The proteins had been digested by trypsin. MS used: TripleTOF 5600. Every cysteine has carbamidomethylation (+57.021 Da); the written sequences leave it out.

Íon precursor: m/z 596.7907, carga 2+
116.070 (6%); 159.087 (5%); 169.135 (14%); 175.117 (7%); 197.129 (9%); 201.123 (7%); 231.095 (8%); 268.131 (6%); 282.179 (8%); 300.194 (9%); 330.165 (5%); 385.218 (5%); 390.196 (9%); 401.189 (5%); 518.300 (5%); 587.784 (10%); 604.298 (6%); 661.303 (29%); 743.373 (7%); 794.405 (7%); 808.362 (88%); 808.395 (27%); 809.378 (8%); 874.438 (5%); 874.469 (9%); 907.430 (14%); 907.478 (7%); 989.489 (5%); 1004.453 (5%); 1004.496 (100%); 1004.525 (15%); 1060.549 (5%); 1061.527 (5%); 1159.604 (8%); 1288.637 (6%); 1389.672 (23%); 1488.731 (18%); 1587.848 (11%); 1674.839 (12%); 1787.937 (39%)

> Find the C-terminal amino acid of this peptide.
R (arginine).

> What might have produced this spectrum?
STPVFGWQDR, probability 99%

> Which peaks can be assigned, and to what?
175.117 y1; 197.129 internal PV; 268.131 b3-H2O; 587.784 parent-H2O²⁺; 661.303 y5; 808.362 y6; 907.430 y7; 1004.496 y8